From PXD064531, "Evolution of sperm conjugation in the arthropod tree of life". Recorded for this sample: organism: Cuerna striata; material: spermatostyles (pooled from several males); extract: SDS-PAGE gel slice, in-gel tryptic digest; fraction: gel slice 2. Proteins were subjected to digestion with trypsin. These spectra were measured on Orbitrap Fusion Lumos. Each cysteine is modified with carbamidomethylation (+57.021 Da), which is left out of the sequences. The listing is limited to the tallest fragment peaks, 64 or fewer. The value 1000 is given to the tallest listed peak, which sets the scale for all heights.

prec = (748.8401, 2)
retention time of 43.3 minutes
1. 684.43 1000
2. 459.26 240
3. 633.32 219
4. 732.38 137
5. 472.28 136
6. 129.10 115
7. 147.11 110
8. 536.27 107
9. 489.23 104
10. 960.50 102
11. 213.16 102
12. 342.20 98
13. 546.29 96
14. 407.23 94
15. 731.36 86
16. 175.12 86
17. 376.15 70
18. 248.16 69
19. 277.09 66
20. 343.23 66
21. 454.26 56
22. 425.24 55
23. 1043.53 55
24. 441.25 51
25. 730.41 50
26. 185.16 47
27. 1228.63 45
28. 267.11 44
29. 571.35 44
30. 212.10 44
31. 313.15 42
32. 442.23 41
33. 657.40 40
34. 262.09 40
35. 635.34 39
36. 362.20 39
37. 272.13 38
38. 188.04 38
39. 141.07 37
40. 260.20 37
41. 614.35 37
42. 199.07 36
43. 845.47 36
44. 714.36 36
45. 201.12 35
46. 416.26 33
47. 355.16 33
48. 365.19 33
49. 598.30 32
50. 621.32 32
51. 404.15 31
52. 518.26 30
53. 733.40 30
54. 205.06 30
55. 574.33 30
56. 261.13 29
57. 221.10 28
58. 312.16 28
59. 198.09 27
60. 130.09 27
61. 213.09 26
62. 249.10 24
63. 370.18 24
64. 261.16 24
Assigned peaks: 147.11 [y1+], 248.16 [y2+], 362.20 [y3+], 459.26 [y4+], 546.29 [y5+], 633.32 [y6+], 732.38 [y7+], 845.47 [y8+], 960.50 [y9+], 205.06 [b2+], 262.09 [b3+], 130.09 [y1-NH3+], 441.25 [y4-H2O+], 442.23 [y4-NH3+], 1043.53 [y10-CH4SO+], 141.07 [b2-CH4SO+], 198.09 [b3-CH4SO+], 313.15 [int PNT], 376.15 [int M[Oxidation]DL]
Best match: GM[Oxidation]GGAM[Oxidation]DLVSSPNTK
Posterior probability: 0.99
PTMs: oxidation on M2 and oxidation on M6; Formula: C59H101N17O24S2; Theoretical neutral mass: 1495.6647 Da; Precursor error: +0.6 ppm; Explained intensity: 31%; Bonds covered: 11 of 14; Order not fixed by the main ion series: G1-M2, G4-M6